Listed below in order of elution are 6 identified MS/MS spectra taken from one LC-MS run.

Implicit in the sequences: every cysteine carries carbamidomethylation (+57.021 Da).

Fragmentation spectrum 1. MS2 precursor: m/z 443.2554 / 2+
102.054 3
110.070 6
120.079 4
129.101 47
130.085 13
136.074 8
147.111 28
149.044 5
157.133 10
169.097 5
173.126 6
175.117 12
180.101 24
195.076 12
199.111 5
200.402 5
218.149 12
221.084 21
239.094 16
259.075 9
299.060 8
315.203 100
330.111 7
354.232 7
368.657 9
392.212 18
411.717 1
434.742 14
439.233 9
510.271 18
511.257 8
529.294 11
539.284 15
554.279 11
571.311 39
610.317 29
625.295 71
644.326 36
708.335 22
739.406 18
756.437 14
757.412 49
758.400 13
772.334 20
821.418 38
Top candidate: KLDVDPAK
Confidence: 0.99
Labelled peaks:
147.11,y1 +K
218.15,y2 +A
315.20,y3 +P
529.29,y5 +VD
644.33,y6 +D
757.41,y7 +L
571.31,b5
739.41,b7 +PA
129.10,y1-H2O
130.09,y1-NH3
554.28,b5-NH3
434.74,precursor-NH3++

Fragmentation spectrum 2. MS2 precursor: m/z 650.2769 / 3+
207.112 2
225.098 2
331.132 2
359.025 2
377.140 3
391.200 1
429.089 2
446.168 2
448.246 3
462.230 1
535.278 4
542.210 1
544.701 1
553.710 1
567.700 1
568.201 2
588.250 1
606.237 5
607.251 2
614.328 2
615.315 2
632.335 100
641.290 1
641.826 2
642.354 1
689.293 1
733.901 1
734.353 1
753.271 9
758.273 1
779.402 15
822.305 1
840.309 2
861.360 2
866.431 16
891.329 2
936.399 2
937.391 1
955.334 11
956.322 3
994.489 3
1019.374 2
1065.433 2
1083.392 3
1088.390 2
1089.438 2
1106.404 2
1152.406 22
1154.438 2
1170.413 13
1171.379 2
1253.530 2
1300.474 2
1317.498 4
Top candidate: SHYM(ox)AM(ox)SDQSFPSTTAR
Confidence: 0.99
Labelled peaks:
448.25,y4
535.28,y5 +S
632.34,y6 +P
779.40,y7 +F
866.43,y8 +S
994.49,y9 +Q
225.10,b2 +SH
606.24,b5 +YM(ox)A
753.27,b6 +M(ox)
377.14,b6++
840.31,b7 +S
955.33,b8 +D
1083.39,b9 +Q
1170.41,b10 +S
1317.50,b11 +F
614.33,y6-H2O
615.32,y6-NH3
822.31,b7-H2O
891.33,b8-CH4SO
1152.41,b10-H2O
1300.47,b11-NH3

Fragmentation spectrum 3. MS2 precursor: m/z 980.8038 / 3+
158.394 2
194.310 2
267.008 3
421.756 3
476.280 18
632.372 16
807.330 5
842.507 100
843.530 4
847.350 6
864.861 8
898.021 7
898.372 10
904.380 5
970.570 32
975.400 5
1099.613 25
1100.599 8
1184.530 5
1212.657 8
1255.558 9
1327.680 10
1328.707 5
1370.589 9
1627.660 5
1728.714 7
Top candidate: SAAGTSAAHQSGSAADNEDLEQPLGVSTIR
Confidence: 0.90
Labelled peaks:
476.28,y4
632.37,y6 +GV
842.51,y8 +PL
421.76,y8++
970.57,y9 +Q
1099.61,y10 +E
1184.53,b14
1255.56,b15 +A
1370.59,b16 +D
807.33,b18++ +NE
1728.71,b19 +D
864.86,b19++

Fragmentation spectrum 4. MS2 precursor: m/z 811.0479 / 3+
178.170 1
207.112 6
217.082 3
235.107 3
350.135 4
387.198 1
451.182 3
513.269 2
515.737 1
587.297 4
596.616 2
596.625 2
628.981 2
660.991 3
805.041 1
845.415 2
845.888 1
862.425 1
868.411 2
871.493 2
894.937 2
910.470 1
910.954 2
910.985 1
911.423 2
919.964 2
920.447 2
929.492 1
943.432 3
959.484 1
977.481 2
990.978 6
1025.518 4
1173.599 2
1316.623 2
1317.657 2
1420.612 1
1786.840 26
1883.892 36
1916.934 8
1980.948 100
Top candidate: SFDTPPPPM(ox)EPGHPYYENIVK
Confidence: 0.90
Labelled peaks:
1025.52,y8
513.27,y8++
1786.84,y15
1883.89,y16 +P
1980.95,y17 +P
990.98,y17++
235.11,b2 +SF
350.14,b3 +D
451.18,b4 +T
910.47,y7-H2O
207.11,a2
805.04,precursor-H2O+++
217.08,DT internal

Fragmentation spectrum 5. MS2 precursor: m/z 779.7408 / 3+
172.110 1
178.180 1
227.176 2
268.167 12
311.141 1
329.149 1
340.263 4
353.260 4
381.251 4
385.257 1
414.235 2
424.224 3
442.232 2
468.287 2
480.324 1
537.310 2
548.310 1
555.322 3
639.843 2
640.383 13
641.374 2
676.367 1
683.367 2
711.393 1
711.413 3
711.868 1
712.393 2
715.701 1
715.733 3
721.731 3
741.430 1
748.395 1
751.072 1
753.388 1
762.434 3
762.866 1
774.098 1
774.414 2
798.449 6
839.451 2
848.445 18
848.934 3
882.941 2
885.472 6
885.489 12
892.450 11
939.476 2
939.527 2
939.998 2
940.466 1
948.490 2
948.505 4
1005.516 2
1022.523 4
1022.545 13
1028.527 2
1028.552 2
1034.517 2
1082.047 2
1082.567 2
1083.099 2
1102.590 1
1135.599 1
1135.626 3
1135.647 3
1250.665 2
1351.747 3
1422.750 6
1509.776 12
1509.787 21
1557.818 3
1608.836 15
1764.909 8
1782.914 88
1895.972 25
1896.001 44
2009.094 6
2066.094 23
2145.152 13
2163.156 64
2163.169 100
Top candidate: SSPGLLSSVSATDLHSSAPASPIR
Confidence: 0.99
Labelled peaks:
385.26,y3 +PIR
640.38,y6 +PAS
711.41,y7 +A
798.45,y8 +S
885.47,y9 +S
1022.55,y10 +H
1135.63,y11 +L
1250.67,y12 +D
1422.75,y14 +AT
711.87,y14++
1509.78,y15 +S
1608.84,y16 +V
848.45,y17++ +S
1782.91,y18 +S
1895.97,y19 +L
948.49,y19++
2009.09,y20 +L
2066.09,y21 +G
2163.16,y22 +P
329.15,b4
442.23,b5 +L
555.32,b6 +L
1082.05,b23++
1005.52,y10-NH3
1764.91,y18-H2O
882.94,y18-H2O++
939.48,y19-H2O++
940.00,y19-NH3++
2145.15,y22-H2O
424.22,b5-H2O
537.31,b6-H2O
414.24,a5
227.18,LL internal
268.17,PGL internal
381.25,PGLL internal
468.29,PGLLS internal

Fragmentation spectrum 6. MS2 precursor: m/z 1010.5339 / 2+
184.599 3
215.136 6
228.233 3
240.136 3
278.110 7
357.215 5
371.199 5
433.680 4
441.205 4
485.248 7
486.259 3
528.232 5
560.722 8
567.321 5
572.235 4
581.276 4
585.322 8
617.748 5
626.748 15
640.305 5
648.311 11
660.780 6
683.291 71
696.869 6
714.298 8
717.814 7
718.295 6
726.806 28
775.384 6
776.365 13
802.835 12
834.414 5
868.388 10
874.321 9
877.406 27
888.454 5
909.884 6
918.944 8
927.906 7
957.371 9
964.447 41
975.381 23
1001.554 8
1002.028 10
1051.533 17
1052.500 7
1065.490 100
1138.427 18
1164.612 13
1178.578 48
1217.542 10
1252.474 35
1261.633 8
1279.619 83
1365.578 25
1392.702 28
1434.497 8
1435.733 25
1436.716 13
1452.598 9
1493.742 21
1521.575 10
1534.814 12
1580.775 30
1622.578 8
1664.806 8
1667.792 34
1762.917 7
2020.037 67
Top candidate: EKVEVGDVIYIEANSGAVK
Confidence: 0.90
Labelled peaks:
775.38,y8
1051.53,y10 +YI
1164.61,y11 +I
1435.73,y14 +GDV
1534.81,y15 +V
1762.92,y17 +VE
357.22,b3 +EKV
486.26,b4 +E
585.32,b5 +V
240.14,b2-H2O
567.32,b5-H2O
1002.03,precursor-NH3++
Probable co-eluting peptide: TPQNSADCTYNLSSTLTLTSTQYNSHK (3+), giving b4 441.21, y4 485.25, y5 648.31, b7 714.30, y6 776.37, y8 964.45, b9 975.38, y9 1065.49, y10 1178.58, y11 1279.62, y12 1392.70, b13 1452.60

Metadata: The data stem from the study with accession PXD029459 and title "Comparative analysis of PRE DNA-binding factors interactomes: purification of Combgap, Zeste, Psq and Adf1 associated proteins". Origin (species): Drosophila melanogaster. Experimental condition: strain: S2 cells; material: nuclear extract; extract: immunoprecipitation eluate. Peptides were produced with trypsin as the protease. MS used: Orbitrap Fusion Lumos.